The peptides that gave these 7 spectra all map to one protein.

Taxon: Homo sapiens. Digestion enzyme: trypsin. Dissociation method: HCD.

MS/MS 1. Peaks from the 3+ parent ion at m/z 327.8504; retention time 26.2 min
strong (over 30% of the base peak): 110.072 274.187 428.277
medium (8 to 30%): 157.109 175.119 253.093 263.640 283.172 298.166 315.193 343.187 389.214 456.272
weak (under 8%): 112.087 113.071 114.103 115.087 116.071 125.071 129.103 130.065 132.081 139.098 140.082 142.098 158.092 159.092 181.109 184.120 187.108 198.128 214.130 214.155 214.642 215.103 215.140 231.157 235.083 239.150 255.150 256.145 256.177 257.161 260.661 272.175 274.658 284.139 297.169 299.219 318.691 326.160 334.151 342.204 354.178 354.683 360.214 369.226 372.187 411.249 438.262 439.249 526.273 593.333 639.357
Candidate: RWIHDVR
Estimated confidence: 99%
Fragment ions: 110.072 imm(H); 112.087 imm(R-NH3); 157.109 y(1)-H2O; 158.092 y(1)-NH3; 159.092 imm(W); 175.119 y(1); 187.108 int DV-CO; 215.103 int DV; 253.093 int HD; 256.177 y(2)-H2O; 257.161 y(2)-NH3; 263.640 y(4)++; 274.187 y(2); 297.169 b(4)++; 315.193 a(2); 326.160 b(2)-NH3; 343.187 b(2); 354.683 b(5)++; 372.187 y(3)-NH3; 389.214 y(3); 428.277 a(3); 438.262 b(3)-H2O; 439.249 b(3)-NH3; 456.272 b(3); 526.273 y(4); 593.333 b(4); 639.357 y(5)

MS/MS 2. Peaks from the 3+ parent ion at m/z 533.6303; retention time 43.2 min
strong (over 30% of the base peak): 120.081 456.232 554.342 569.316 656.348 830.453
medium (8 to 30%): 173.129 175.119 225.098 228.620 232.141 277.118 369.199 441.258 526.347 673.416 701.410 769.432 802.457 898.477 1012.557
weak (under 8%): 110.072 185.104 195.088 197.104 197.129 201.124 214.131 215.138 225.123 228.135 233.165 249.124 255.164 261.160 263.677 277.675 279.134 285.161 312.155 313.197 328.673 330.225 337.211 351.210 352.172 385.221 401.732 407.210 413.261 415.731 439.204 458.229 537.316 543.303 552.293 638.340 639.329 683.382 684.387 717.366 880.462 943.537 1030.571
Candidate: GRVQLFEISLSHGR
Estimated confidence: 99%
Fragment ions: 110.072 imm(H); 120.081 imm(F); 173.129 int IS-CO; 175.119 y(1); 185.104 y(3)++; 195.088 int HG; 197.104 b(2)-NH3; 201.124 int IS; 214.131 b(2); 225.098 int SH; 228.135 int VQ; 228.620 y(4)++; 232.141 y(2); 233.165 int LF-CO; 249.124 int FE-CO; 261.160 int LF; 277.118 int FE; 277.675 b(5)++; 285.161 y(5)++; 313.197 b(3); 351.210 b(6)++; 352.172 y(3)-NH3; 369.199 y(3); 385.221 y(7)++; 413.261 a(4); 415.731 b(7)++; 439.204 y(4)-NH3; 441.258 b(4); 456.232 y(4); 526.347 a(5); 537.316 b(5)-NH3; 552.293 y(5)-NH3; 554.342 b(5); 569.316 y(5); 638.340 y(6)-H2O; 639.329 y(6)-NH3; 656.348 y(6); 673.416 a(6); 701.410 b(6); 769.432 y(7); 802.457 a(7); 830.453 b(7); 880.462 y(8)-H2O; 898.477 y(8); 943.537 b(8); 1012.557 b(9)-H2O; 1030.571 b(9)

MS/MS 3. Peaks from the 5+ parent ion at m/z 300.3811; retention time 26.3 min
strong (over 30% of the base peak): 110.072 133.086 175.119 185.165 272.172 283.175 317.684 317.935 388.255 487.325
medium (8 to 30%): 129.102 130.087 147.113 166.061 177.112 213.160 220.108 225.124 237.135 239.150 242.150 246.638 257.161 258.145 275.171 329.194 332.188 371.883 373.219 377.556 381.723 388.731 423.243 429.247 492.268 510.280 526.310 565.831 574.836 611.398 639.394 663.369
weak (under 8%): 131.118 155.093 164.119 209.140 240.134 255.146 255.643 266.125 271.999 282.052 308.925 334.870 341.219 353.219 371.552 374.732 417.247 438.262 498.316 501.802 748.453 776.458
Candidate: IVHQVRAAIHTPR
Estimated confidence: 99%
Fragment ions: 110.072 imm(H); 175.119 y(1); 185.165 a(2); 213.160 b(2); 246.638 y(4)-H2O++; 255.146 y(2)-NH3; 255.643 y(4)++; 272.172 y(2); 373.219 y(3); 429.247 y(11)+++; 438.262 b(8)++; 492.268 y(4)-H2O; 501.802 y(9)-H2O++; 510.280 y(4); 565.831 y(10)-H2O++; 574.836 y(10)++

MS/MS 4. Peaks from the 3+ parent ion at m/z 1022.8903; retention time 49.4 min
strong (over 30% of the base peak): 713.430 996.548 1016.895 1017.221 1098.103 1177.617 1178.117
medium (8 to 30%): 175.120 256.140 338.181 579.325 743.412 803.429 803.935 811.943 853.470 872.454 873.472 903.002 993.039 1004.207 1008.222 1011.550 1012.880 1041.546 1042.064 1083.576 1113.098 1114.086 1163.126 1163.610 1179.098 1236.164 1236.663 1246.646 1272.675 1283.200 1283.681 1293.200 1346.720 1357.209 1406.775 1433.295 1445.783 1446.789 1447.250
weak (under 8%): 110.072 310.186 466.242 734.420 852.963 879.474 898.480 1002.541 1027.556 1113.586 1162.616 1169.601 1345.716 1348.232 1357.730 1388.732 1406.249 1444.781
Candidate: (ac)-GRVQLFEISLSHGRVVYSPGEPLAGTVR
Estimated confidence: 99%
Fragment ions: 110.072 imm(H); 175.120 y(1); 256.140 b(2); 338.181 b(3)-NH3; 466.242 b(4)-NH3; 579.325 b(5)-NH3; 713.430 y(7); 743.412 b(6); 803.429 b(14)-NH3++; 803.935 b(14)-NH3++ M+1; 811.943 b(14)++; 852.963 b(15)-NH3++; 853.470 b(15)-NH3++ M+1; 872.454 b(7); 996.548 y(10); 1016.895 precursor-H2O+++; 1017.221 precursor-NH3+++; 1027.556 b(18)-NH3++; 1041.546 y(20)++; 1083.576 y(11); 1098.103 y(21)++; 1113.098 b(20)++; 1162.616 y(22)++; 1163.126 y(22)++ M+1; 1177.617 b(21)++; 1178.117 b(21)++ M+1; 1236.164 y(23)++; 1236.663 y(23)++ M+1; 1246.646 y(12); 1272.675 b(11); 1283.681 y(24)-H2O++; 1345.716 y(13); 1346.720 b(25)++; 1348.232 y(25)-NH3++; 1388.732 b(26)-NH3++; 1406.249 y(26)++; 1444.781 y(14); 1445.783 y(14) M+1; 1446.789 b(27)++

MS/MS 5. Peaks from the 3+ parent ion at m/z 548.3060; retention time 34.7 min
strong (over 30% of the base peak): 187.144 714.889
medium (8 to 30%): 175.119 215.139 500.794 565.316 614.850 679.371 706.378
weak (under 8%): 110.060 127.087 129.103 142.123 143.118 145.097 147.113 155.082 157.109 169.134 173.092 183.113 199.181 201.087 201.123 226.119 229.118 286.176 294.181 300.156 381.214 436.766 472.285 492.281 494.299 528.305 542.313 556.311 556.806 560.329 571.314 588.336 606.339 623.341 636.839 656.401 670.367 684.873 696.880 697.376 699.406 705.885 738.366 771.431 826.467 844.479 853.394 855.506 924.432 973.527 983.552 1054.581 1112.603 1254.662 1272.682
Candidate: TIAEVEGAGVKAWRR
Estimated confidence: 99%
Fragment ions: 157.109 y(1)-H2O; 173.092 int AE-CO; 175.119 y(1); 187.144 a(2); 201.087 int AE; 201.123 int EV-CO; 215.139 b(2); 229.118 int EV; 286.176 b(3); 300.156 int AEV; 436.766 y(7)++; 472.285 y(8)++; 492.281 y(9)-NH3++; 500.794 y(9)++; 556.311 y(10)-H2O++; 556.806 y(10)-NH3++; 565.316 y(10)++; 571.314 y(4)-NH3; 588.336 y(4); 606.339 y(11)-NH3++; 614.850 y(11)++; 670.367 y(12)-H2O++; 679.371 y(12)++; 699.406 y(5)-NH3; 705.885 y(13)-H2O++; 706.378 y(13)-NH3++; 714.889 y(13)++; 771.431 y(14)++; 983.552 y(9)-NH3; 1112.603 y(10)-NH3

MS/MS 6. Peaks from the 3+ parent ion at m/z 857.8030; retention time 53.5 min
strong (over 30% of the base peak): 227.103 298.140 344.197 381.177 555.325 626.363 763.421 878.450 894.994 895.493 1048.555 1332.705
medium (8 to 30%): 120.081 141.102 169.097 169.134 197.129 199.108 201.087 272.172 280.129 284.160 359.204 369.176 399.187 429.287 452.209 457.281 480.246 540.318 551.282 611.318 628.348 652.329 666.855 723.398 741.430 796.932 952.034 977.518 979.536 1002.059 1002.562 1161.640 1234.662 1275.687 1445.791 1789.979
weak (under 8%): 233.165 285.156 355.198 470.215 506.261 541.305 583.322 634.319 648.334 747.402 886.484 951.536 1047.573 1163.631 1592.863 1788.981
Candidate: APEATVTLPVFIGNIAVN(deam)HAPVSPR
Estimated confidence: 99%
Fragment ions: 120.081 imm(F); 141.102 a(2); 169.097 b(2); 169.134 int PV-CO; 197.129 int PV; 199.108 int PE-CO; 201.087 int EA; 227.103 int PE; 272.172 y(2); 280.129 b(3)-H2O; 284.160 int PVS; 285.156 int IGN; 298.140 b(3); 344.197 int PVF; 355.198 int APVS; 359.204 y(3); 369.176 b(4); 399.187 int PEAT; 457.281 int LPVF; 551.282 b(6)-H2O; 555.325 y(5); 626.363 y(6); 628.348 int PVFIGN; 652.329 b(7)-H2O; 666.855 y(13)++; 723.398 y(14)++; 763.421 y(7); 796.932 y(15)++; 878.450 y(8); 886.484 y(17)-NH3++; 894.994 y(17)++; 895.493 y(17)++ M+1; 951.536 y(18)++; 952.034 y(18)++ M+1; 977.518 y(9); 1002.059 y(19)++; 1002.562 y(19)++ M+1; 1048.555 y(10); 1161.640 y(11); 1275.687 y(12); 1332.705 y(13); 1445.791 y(14); 1592.863 y(15); 1788.981 y(17); 1789.979 y(17) M+1

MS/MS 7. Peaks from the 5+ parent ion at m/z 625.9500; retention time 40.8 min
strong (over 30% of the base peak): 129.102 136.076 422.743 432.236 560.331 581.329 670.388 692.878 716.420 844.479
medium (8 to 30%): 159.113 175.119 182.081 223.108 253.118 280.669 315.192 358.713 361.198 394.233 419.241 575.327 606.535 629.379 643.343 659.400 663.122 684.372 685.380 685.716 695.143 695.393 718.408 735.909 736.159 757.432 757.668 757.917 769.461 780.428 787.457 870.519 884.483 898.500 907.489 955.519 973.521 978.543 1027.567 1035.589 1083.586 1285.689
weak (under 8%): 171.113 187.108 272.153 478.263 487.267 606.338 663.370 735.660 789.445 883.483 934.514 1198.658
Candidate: VSYKAKRWIHDVRTIAEVEGAGVKAWR
Estimated confidence: 99%
Fragment ions: 136.076 imm(Y); 159.113 a(2); 175.119 y(1); 187.108 b(2); 272.153 y(4)-NH3++; 280.669 y(4)++; 358.713 y(6)++; 361.198 y(2); 394.233 y(7)++; 422.743 y(8)++; 432.236 y(3); 478.263 b(4); 487.267 y(9)++; 560.331 y(4); 581.329 y(16)+++; 659.400 y(5); 684.372 b(11)-NH3++; 685.380 b(17)+++; 685.716 b(17)+++ M+1; 692.878 b(11)++; 716.420 y(6); 718.408 b(18)+++; 780.428 b(20)+++; 787.457 y(7); 844.479 y(8); 883.483 y(23)+++; 955.519 y(9)-H2O; 973.521 y(9); 1027.567 b(17)++

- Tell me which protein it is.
  Arrestin domain-containing protein 1 (ARRDC1, Q8N5I2).

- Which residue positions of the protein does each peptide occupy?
  GRVQLFEISLSHGR (2-15), GRVQLFEISLSHGRVVYSPGEPLAGTVR (2-29), IVHQVRAAIHTPR (107-119), VSYKAKRWIHDVRTIAEVEGAGVKAWR (208-234), RWIHDVR (214-220), TIAEVEGAGVKAWRR (221-235), APEATVTLPVFIGNIAVNHAPVSPR (270-294).

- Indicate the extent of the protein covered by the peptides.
  A total of 94 of 433 residues (22%).